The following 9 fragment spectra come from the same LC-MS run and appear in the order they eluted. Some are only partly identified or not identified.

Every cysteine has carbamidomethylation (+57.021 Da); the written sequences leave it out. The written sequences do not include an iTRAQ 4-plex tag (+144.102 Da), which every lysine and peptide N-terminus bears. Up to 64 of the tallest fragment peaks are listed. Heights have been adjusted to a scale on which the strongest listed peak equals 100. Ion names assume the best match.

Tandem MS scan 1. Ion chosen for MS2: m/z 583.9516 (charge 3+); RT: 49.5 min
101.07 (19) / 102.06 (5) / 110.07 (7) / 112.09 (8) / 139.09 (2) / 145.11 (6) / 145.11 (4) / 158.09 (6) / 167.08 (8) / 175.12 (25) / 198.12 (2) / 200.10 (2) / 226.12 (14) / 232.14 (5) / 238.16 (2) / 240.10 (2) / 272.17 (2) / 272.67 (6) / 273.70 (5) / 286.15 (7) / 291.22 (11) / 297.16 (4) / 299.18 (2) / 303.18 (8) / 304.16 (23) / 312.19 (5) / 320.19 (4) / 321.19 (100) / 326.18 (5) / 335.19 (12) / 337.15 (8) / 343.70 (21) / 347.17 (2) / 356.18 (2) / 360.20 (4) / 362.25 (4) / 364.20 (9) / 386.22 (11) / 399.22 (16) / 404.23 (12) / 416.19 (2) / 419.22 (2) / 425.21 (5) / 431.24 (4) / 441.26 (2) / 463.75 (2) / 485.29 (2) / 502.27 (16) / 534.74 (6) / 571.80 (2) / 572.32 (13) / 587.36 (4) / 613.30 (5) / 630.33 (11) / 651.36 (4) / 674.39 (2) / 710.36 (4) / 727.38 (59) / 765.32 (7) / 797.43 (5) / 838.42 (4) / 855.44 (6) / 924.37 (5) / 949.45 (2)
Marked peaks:
175.12 y(1) +R
431.24 y(3) +QQ
502.27 y(4) +A
630.33 y(5) +Q
727.38 y(6) +P
364.20 y(6)^2+
855.44 y(7) +Q
232.14 b(1) +S
303.18 b(2) +A
404.23 b(3) +T
158.09 y(1)-NH3
286.15 y(2)-NH3
613.30 y(5)-NH3
710.36 y(6)-NH3
838.42 y(7)-NH3
386.22 b(3)-H2O
485.29 b(4)-H2O
572.32 b(5)-H3PO4
797.43 b(7)-H3PO4
297.16 internal PQA
425.21 internal QPQA
101.07 imm Q
112.09 imm R-NH3
145.11 cleaved tag
Rank 1: SATVS[Phospho]PQQPQAQQR
Estimated confidence: high
Alternatives: nothing close
Modified residues: phosphorylation on S5
Calculated monoisotopic mass: 1748.8329 Da
Precursor mass error: +0.1 ppm
Matched intensity: 44%
Cleavages seen: 9 of 13
From protein: Sorbin and SH3 domain-containing protein 1 (Sorbs1, Q62417)

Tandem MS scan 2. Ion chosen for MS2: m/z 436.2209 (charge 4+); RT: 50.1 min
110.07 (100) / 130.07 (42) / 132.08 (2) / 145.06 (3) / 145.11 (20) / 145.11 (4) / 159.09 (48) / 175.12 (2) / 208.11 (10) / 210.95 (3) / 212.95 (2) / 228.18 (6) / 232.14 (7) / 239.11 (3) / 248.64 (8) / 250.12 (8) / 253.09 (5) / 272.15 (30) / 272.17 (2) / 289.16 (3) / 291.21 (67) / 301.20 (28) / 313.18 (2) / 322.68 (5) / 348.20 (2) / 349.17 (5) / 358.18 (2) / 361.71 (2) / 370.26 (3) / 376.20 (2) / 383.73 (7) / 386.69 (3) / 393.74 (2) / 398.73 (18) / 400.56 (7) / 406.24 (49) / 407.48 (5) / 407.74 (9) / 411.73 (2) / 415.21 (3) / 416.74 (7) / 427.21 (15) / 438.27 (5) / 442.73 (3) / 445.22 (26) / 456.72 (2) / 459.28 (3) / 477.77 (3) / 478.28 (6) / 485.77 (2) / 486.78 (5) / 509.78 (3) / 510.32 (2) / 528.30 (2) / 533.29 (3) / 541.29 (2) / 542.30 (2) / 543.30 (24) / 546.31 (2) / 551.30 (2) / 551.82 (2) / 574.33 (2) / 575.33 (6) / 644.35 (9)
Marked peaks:
291.21 y(1) +K
406.24 y(2) +D
543.30 y(3) +H
272.15 y(3)^2+
644.35 y(4) +T
322.68 y(4)^2+
551.82 y(6)^2+ +KW
400.56 y(7)^3+ +P
232.14 b(1) +S
289.16 b(2) +G
376.20 b(3) +S
456.72 b(6)^2+ +S[Phospho]PK
358.18 b(3)-H2O
445.22 b(4)-H3PO4
407.74 b(6)-H3PO4^2+
551.30 b(8)-H3PO4^2+
348.20 a(3)
411.73 p-H3PO4^4+
145.06 internal GS
239.11 internal TH
253.09 internal HD
370.26 internal PK
459.28 internal KW
110.07 imm H
159.09 imm W
145.11 cleaved tag
Rank 1: SGSS[Phospho]PKWTHDK
Estimated confidence: fairly high
Alternatives: SGS[Phospho]SPKWTHDK, very low
Modified residues: phosphorylation on S4
Calculated monoisotopic mass: 1740.8562 Da
Precursor mass error: -1.0 ppm
Matched intensity: 65%
Cleavages seen: 10 of 10
From protein: Bcl-2-associated transcription factor 1 (Bclaf1, Q8K019)

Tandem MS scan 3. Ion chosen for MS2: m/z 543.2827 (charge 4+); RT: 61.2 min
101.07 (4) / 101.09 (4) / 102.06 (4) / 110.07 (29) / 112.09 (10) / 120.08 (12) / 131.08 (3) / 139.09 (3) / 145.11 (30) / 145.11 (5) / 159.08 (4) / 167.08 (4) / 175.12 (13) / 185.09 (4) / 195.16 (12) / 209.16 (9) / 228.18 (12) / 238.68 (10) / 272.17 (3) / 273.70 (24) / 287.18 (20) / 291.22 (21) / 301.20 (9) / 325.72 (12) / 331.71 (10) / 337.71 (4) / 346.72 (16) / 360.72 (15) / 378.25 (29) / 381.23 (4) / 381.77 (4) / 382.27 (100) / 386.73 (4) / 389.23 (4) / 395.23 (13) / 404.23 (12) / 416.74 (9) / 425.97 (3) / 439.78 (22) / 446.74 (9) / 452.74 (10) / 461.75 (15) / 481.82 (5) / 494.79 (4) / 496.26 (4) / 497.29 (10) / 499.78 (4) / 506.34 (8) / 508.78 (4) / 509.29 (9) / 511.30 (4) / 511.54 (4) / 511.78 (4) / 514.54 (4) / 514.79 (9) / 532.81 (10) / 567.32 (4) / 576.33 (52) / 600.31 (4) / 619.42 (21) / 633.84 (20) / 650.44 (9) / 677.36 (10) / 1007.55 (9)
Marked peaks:
291.22 y(1) +K
378.25 y(2) +S
650.44 y(3) +K
325.72 y(3)^2+
382.27 y(4)^2+ +I
439.78 y(5)^2+ +D
497.29 y(6)^2+ +D
532.81 y(7)^2+ +A
576.33 y(8)^2+ +S
209.16 b(1)^2+ +K
567.32 y(8)-H2O^2+
287.18 b(3)-H3PO4^2+
360.72 b(4)-H3PO4^2+
404.23 b(5)-H3PO4^2+
131.08 internal SA-CO
159.08 internal SA
120.08 imm F
145.11 cleaved tag
Rank 1: KSS[Phospho]FSNSADDIKSK
Estimated confidence: medium
Alternatives: KS[Phospho]SFSNSADDIKSK, very low
From protein: Chromobox protein homolog 5 (Cbx5, Q61686)

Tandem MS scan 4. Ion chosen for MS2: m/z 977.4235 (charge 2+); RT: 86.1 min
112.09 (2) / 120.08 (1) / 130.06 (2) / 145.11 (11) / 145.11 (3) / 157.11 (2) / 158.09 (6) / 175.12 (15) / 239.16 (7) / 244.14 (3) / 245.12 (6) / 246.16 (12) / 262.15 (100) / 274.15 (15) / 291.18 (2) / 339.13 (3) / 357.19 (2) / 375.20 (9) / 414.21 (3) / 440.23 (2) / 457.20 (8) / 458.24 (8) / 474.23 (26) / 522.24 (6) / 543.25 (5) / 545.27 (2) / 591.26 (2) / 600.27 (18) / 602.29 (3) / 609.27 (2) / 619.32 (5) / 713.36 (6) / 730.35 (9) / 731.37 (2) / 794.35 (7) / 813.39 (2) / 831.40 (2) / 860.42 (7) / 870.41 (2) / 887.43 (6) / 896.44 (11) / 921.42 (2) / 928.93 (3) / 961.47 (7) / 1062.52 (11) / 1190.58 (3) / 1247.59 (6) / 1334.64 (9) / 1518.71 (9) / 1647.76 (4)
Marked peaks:
175.12 y(1) +R
262.15 y(2) +S
474.23 y(4) +PD
274.15 b(1) +E
375.20 b(2) +T
522.24 b(3) +M[Oxidation]
609.27 b(4) +S
794.35 b(6) +GQ
157.11 y(1)-H2O
158.09 y(1)-NH3
244.14 y(2)-H2O
245.12 y(2)-NH3
457.20 y(4)-NH3
543.25 y(5)-H3PO4
600.27 y(6)-H3PO4
713.36 y(7)-H3PO4
860.42 y(8)-H3PO4
961.47 y(9)-H3PO4
1062.52 y(10)-H3PO4
1190.58 y(11)-H3PO4
1247.59 y(12)-H3PO4
1334.64 y(13)-H3PO4
357.19 b(2)-H2O
458.24 b(3)-CH4SO
545.27 b(4)-CH4SO
591.26 b(4)-H2O
602.29 b(5)-CH4SO
730.35 b(6)-CH4SO
831.40 b(7)-CH4SO
246.16 a(1)
112.09 imm R-NH3
120.08 imm F
145.11 cleaved tag
Rank 1: ETM[Oxidation]SGQTTFLGS[Phospho]PDSR
Estimated confidence: high
Alternatives: nothing close
Modified residues: oxidation on M3 and phosphorylation on S12
Calculated monoisotopic mass: 1952.8309 Da
Precursor mass error: +0.8 ppm
Matched intensity: 83%
Cleavages seen: 8 of 15

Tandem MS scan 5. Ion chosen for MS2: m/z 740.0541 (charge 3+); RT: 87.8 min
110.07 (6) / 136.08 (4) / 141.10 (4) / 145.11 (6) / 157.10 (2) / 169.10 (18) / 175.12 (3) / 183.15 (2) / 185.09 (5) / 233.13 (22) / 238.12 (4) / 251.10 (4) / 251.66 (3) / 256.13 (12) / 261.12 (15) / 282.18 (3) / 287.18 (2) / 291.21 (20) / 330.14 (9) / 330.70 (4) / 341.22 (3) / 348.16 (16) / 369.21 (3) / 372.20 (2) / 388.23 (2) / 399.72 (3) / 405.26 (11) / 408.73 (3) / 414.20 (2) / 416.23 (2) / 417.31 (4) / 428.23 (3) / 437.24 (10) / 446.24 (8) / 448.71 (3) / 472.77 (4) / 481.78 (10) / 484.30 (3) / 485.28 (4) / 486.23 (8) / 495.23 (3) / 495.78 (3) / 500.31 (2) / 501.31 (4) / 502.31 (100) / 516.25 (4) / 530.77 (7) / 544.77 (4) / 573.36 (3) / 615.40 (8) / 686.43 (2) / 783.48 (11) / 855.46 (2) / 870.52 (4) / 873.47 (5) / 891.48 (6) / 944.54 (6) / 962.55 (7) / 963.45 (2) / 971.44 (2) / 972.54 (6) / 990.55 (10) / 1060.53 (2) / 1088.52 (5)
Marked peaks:
291.21 y(1) +K
405.26 y(2) +N
502.31 y(3) +P
251.66 y(3)^2+
615.40 y(4) +I
686.43 y(5) +A
783.48 y(6) +P
870.52 y(7) +S
417.31 b(1) +K
495.23 b(7)^2+
1088.52 b(8) +V
544.77 b(8)^2+
388.23 y(2)-NH3
484.30 y(3)-H2O
485.28 y(3)-NH3
573.36 b(3)-H3PO4
287.18 b(3)-H3PO4^2+
330.70 b(4)-H3PO4^2+
414.20 b(5)-H2O^2+
891.48 b(7)-H3PO4
971.44 b(7)-H2O
446.24 b(7)-H3PO4^2+
486.23 b(7)-H2O^2+
990.55 b(8)-H3PO4
495.78 b(8)-H3PO4^2+
1060.53 a(8)
141.10 internal PA-CO
157.10 internal GV
169.10 internal PA
185.09 internal SP
233.13 internal PY-CO
238.12 internal SPA-H2O
251.10 internal YS
256.13 internal SPA
261.12 internal PY
282.18 internal PAI
330.14 internal PYS-H2O
348.16 internal PYS
369.21 internal SPAI
516.25 internal PYSPA
136.08 imm Y
145.11 cleaved tag
Rank 1: KSS[Phospho]SSSGVPYSPAIPNK
Estimated confidence: low
Alternatives: KS[Phospho]SSSSGVPYSPAIPNK, very low; KSSS[Phospho]SSGVPYSPAIPNK, very low

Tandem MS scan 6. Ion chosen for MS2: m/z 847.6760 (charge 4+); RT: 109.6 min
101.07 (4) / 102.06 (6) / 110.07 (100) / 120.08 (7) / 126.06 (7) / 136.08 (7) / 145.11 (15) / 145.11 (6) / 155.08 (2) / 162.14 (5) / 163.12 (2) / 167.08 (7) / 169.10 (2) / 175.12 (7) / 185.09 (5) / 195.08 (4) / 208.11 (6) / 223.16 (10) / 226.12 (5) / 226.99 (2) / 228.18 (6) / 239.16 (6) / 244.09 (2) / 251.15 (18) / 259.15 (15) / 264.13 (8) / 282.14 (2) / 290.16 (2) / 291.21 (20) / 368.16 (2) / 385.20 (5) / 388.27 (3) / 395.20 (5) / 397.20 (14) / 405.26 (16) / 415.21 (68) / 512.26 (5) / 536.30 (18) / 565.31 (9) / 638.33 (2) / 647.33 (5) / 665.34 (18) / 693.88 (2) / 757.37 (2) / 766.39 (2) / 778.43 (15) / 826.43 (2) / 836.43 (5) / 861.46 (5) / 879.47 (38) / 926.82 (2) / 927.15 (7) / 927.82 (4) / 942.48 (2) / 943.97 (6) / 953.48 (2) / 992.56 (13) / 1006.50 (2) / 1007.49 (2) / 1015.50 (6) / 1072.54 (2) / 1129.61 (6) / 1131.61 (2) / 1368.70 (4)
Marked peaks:
291.21 y(1) +K
405.26 y(2) +N
536.30 y(3) +M
665.34 y(4) +E
778.43 y(5) +I
879.47 y(6) +T
992.56 y(7) +L
1129.61 y(8) +H
565.31 y(8)^2+
693.88 y(11)^2+ +SGI
926.82 y(23)^3+
259.15 b(1) +N
647.33 y(4)-H2O
861.46 y(6)-H2O
415.21 b(3)-H3PO4
512.26 b(4)-H3PO4
167.08 internal PS-H2O
185.09 internal PS
223.16 internal IH-CO
251.15 internal IH
264.13 internal PPS-H2O
282.14 internal PPS
395.20 internal SGIH
826.43 internal PNKNNN
102.06 imm E
110.07 imm H
145.11 cleaved tag
927.15 y(23)^3+ iso1
Rank 1: NSS[Phospho]PPPSPNKNNNAVDSGIHLTIEMNK
Estimated confidence: fairly high
Alternatives: NS[Phospho]SPPPSPNKNNNAVDSGIHLTIEMNK, very low
Modified residues: phosphorylation on S3
Calculated monoisotopic mass: 3386.6655 Da
Precursor mass error: +2.8 ppm
Matched intensity: 74%
Cleavages seen: 11 of 26
From protein: Plasma membrane calcium-transporting ATPase 1 (Atp2b1, G5E829)

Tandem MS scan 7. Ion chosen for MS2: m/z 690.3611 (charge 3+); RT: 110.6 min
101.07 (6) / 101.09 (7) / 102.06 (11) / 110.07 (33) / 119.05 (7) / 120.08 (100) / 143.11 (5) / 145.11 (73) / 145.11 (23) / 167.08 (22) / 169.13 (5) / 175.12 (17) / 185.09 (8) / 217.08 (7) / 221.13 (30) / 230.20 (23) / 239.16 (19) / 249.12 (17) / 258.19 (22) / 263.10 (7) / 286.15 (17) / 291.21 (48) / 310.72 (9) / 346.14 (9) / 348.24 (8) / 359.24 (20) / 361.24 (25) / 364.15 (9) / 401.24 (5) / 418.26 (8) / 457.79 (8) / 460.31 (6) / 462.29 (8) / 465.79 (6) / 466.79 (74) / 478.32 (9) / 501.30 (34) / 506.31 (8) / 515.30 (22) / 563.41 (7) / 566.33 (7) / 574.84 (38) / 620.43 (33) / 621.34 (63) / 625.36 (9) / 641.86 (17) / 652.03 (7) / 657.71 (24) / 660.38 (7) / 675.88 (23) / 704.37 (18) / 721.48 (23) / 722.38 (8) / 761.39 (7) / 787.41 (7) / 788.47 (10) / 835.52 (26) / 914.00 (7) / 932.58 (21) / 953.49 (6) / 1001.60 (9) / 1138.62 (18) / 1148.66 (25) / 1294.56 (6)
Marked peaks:
291.21 y(1) +K
563.41 y(2) +K
620.43 y(3) +G
310.72 y(3)^2+
721.48 y(4) +T
361.24 y(4)^2+
835.52 y(5) +N
418.26 y(5)^2+
932.58 y(6) +P
466.79 y(6)^2+
258.19 b(1) +L
359.24 b(2) +T
506.31 b(3) +F
621.34 b(4) +D
722.38 b(5) +T
457.79 y(6)-H2O^2+
1001.60 y(7)-H3PO4
501.30 y(7)-H3PO4^2+
1148.66 y(8)-H3PO4
574.84 y(8)-H3PO4^2+
625.36 y(9)-H3PO4^2+
675.88 y(10)-H3PO4^2+
704.37 b(5)-H2O
230.20 a(1)
478.32 a(3)
657.71 p-H3PO4^3+
217.08 internal DT
221.13 internal TF-CO
249.12 internal TF
263.10 internal FD
346.14 internal TFD-H2O
364.15 internal TFD
120.08 imm F
145.11 cleaved tag
Rank 1: LTFDTTFS[Phospho]PNTGKK
Estimated confidence: high
Alternatives: nothing close
Modified residues: phosphorylation on S8
Calculated monoisotopic mass: 2068.0607 Da
Precursor mass error: +0.4 ppm
Matched intensity: 72%
Cleavages seen: 11 of 13
From protein: Non-selective voltage-gated ion channel VDAC2 (Vdac2, Q60930)

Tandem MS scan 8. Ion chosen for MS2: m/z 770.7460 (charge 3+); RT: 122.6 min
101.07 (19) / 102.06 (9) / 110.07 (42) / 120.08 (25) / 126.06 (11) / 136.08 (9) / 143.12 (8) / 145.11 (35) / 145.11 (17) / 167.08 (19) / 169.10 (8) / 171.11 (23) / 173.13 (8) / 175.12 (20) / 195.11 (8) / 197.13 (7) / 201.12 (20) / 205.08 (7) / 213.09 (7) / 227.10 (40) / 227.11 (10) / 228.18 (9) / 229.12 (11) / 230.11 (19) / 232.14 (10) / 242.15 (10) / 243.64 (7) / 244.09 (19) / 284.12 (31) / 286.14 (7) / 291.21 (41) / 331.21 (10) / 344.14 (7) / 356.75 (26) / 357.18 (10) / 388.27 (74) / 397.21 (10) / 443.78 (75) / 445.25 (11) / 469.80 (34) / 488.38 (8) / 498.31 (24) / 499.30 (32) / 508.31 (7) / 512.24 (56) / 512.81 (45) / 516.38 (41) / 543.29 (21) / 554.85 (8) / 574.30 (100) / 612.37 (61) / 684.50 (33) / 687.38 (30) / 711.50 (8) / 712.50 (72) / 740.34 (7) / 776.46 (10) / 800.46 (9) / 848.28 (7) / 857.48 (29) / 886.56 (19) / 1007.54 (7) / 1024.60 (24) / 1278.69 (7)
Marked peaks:
291.21 y(1) +K
388.27 y(2) +P
886.56 y(5) +PKE
443.78 y(5)^2+
232.14 b(1) +S
331.21 b(2) +V
445.25 b(3) +N
574.30 b(4) +E
687.38 b(5) +I
800.46 b(6) +L
857.48 b(7) +G
499.30 y(3)-H2O
242.15 internal GLA
357.18 internal NEI
102.06 imm E
145.11 cleaved tag
Rank 1: SVNEILGLAESS[Phospho]PKEPK
Estimated confidence: medium
Alternatives: SVNEILGLAES[Phospho]SPKEPK, very low
From protein: Caspase activity and apoptosis inhibitor 1 (Caap1, Q8VDY9)

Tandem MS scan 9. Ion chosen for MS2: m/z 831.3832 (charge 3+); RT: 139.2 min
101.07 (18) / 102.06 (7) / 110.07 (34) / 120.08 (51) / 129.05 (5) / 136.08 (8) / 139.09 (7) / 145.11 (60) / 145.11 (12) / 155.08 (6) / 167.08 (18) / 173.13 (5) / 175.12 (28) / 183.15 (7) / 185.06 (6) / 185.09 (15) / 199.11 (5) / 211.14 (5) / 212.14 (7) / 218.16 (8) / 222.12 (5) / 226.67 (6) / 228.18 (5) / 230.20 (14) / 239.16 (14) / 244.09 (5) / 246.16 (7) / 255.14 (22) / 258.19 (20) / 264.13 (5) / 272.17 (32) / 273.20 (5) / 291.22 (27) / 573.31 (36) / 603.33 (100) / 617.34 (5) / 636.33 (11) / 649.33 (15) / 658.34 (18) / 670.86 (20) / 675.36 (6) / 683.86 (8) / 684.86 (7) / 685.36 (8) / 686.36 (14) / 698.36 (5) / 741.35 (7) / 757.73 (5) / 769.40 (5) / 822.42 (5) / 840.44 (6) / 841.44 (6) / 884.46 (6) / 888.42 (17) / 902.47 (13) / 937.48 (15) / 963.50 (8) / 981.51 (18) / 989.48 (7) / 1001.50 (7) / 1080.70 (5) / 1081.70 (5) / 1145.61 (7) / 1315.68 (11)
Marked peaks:
175.12 y(1) +R
272.17 y(2) +P
603.33 y(5) +PSF
258.19 b(1) +I
617.34 b(4) +FPD
1145.61 b(9)
573.31 b(9)^2+
255.14 y(2)-NH3
686.36 y(6)-H3PO4
884.46 y(8)-H3PO4
981.51 y(9)-H3PO4
1315.68 b(11)-H3PO4
658.34 b(11)-H3PO4^2+
230.20 a(1)
167.08 internal PS-H2O
185.09 internal PS
199.11 internal PT
120.08 imm F
145.11 cleaved tag
Rank 1: IFPDRLSGDTS[Phospho]PPTT[Phospho]PSFPR
Estimated confidence: medium
Alternatives: IFPDRLSGDT[Phospho]SPPTT[Phospho]PSFPR, very low
From protein: Lethal(3)malignant brain tumor-like protein 3 (L3mbtl3, Q8BLB7)

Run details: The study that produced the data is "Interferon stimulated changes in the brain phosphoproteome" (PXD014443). The biological source of the sample is Mus musculus. Recorded for this sample: material: primary astrocytes; extract: singly phosphorylated peptides; fraction: 2. Peptides were generated by digestion with trypsin. What were the spectra measured on? Q Exactive.